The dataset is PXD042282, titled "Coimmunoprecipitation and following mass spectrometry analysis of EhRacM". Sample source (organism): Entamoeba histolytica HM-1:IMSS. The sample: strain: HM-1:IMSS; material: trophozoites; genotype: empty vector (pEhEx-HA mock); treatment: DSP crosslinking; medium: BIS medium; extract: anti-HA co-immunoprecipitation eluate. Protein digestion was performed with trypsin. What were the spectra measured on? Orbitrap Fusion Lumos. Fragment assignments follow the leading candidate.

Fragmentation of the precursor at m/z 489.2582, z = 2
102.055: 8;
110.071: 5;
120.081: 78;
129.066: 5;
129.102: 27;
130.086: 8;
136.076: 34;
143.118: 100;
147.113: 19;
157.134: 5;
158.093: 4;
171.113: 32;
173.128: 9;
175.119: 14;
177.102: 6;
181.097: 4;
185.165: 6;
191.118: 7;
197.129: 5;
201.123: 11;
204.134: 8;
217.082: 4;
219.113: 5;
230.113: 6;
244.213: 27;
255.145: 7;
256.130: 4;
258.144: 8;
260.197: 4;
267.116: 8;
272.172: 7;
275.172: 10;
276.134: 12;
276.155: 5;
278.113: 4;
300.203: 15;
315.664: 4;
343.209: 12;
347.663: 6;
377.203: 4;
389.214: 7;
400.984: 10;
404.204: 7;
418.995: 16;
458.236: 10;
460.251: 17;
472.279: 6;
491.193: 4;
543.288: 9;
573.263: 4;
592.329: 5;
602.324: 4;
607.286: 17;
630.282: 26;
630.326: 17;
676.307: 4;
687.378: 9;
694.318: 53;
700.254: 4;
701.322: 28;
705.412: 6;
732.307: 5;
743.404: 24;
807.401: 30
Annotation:
mz,ion
147.11,y_1 +K
204.13,y_2 +G
275.17,y_3 +A
389.21,y_4 +N
460.25,y_5 +A
607.29,y_6 +M[Oxidation]
694.32,y_7 +S
347.66,y_7^2
807.40,y_8 +L
404.20,y_8^2
171.11,b_2 +GI
129.10,y_1-H2O
130.09,y_1-NH3
258.14,y_3-NH3
543.29,y_6-CH4SO
676.31,y_7-H2O
315.66,y_7-CH4SO^2
743.40,y_8-CH4SO
143.12,a_2
Assignment: GILSM[Oxidation]ANAGK
Conf.: very strong
Mass error: +0.7 ppm | Cleavages seen: 8 of 9 | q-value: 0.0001 | Taxon: Entamoeba histolytica | Measured neutral mass: 976.502 Da | Order not fixed by the main ion series: G1-I2